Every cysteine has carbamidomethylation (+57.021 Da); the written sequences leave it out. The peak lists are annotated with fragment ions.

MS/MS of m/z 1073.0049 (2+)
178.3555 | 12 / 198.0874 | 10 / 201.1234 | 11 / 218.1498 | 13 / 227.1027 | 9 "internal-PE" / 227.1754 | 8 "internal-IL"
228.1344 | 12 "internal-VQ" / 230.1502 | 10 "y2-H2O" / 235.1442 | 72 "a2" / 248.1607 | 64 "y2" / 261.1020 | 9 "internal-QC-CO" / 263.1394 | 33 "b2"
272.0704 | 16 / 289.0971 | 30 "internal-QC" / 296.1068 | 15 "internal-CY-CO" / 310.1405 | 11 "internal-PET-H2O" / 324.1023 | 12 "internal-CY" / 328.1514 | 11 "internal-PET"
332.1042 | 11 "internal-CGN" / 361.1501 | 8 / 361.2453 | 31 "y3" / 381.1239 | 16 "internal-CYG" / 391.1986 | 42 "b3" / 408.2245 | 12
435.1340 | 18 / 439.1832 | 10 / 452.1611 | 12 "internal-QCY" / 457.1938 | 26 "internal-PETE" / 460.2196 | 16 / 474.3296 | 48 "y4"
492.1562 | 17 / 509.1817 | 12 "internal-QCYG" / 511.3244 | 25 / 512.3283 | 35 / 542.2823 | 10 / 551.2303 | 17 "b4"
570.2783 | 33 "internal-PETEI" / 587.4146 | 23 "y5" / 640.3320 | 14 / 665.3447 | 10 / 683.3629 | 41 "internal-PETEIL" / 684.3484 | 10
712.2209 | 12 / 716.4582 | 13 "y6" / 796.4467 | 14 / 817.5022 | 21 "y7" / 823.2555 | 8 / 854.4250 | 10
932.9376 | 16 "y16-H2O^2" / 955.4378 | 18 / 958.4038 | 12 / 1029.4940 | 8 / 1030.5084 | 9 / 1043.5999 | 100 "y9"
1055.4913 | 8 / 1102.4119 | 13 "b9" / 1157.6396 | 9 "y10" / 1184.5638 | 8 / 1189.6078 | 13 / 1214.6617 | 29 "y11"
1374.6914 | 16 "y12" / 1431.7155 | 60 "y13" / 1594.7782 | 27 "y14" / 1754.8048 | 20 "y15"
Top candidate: YVQCYGCGNPETEILITK
Posterior probability: 0.75
Lower-ranked matches: YVQCYGCGNPETEIIITK 0.20
Precursor neutral mass: 2143.995 Da

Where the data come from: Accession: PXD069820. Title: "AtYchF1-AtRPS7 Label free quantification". Derived from Arabidopsis thaliana. Conditions of this sample: material: whole seedlings; time: 11 days old. Cleaved with trypsin. Fragment spectra were generated by HCD and measured on Orbitrap Fusion Lumos.